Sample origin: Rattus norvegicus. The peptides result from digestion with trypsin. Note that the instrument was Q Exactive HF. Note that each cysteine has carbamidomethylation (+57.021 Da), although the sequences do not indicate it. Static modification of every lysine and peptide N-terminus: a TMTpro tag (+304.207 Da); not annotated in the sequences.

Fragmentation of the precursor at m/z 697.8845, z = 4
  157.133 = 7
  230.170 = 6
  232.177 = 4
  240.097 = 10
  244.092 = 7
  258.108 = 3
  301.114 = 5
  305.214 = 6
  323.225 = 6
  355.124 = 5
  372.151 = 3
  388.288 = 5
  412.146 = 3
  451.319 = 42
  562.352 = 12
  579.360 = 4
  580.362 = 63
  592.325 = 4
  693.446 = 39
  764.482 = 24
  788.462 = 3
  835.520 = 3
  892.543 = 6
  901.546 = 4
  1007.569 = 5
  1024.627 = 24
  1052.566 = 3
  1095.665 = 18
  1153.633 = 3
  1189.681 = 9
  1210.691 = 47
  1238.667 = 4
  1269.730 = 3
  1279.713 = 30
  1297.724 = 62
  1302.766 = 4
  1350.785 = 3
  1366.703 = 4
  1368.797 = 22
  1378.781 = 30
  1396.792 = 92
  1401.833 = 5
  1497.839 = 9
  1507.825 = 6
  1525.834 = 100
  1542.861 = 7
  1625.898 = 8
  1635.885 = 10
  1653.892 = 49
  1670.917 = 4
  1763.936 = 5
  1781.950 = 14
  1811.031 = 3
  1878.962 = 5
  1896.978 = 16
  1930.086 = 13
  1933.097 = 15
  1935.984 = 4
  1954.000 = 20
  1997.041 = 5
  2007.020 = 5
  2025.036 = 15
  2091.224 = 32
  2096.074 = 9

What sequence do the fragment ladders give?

With m/z 697.8845 and charge 4+, the precursor has a neutral mass of 2787.509 Da.

y ladder from the C-terminus, baseline water + proton = 19.018:
y1 451.319: +432.301 = K(+304.21)
y2 580.362: +129.043 = E
y3 693.446: +113.084 = L/I
y4 764.482: +71.036 = A
y5 835.520: +71.038 = A
y6 892.543: +57.023 = G
y7 1007.569: +115.026 = D
The gap from the last y ion to the whole peptide (MH+) is 1780.95, which corresponds to an open gap

From the N-terminus, the b series, with one proton (1.007) as its origin:
b? 592.325: +591.318 = a gap, perhaps T + W, after taking off the terminal +304.21
b? 1024.627: +432.302 = K(+304.21)
b? 1095.665: +71.038 = A
b? 1210.691: +115.026 = D
b? 1297.724: +87.033 = S
b? 1396.792: +99.068 = V
b? 1525.834: +129.042 = E
b? 1653.892: +128.058 = Q
b? 1781.950: +128.058 = Q
b? 1896.978: +115.028 = D
b? 1954.000: +57.022 = G
b? 2025.036: +71.036 = A
b? 2096.074: +71.038 = A
Last b ion to whole peptide (MH+, less water): 674.43 = an open gap

Together the steps give <591.318>KADSVEQQDGAALEK, with each open stretch written as its mass. L is written for L/I.

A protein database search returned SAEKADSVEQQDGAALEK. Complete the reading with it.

591.318: [TMTpro]-SAE, 591.319 by calculation
Total: 2787.507 Da calculated, 2787.509 Da from the precursor.

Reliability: almost certain
Peak assignments: 451.319 is y1; 580.362 is y2; 693.446 is y3; 764.482 is y4; 835.520 is y5; 892.543 is y6; 1007.569 is y7; 592.325 is b3; 1024.627 is b4; 1095.665 is b5; 1210.691 is b6; 1297.724 is b7; 1396.792 is b8; 1525.834 is b9; 1653.892 is b10; 1781.950 is b11; 1896.978 is b12; 1954.000 is b13; 2025.036 is b14; 2096.074 is b15; 562.352 is y2-H2O; 1279.713 is b7-H2O; 1378.781 is b8-H2O; 1507.825 is b9-H2O; 1635.885 is b10-H2O; 1763.936 is b11-H2O; 1878.962 is b12-H2O; 1935.984 is b13-H2O; 2007.020 is b14-H2O; 1269.730 is a7; 1368.797 is a8; 1497.839 is a9; 1625.898 is a10; 1997.041 is a14; 240.097 is internal EQ-H2O; 244.092 is internal QD; 258.108 is internal EQ; 301.114 is internal QDG; 372.151 is internal QQD; 305.214 is intact tag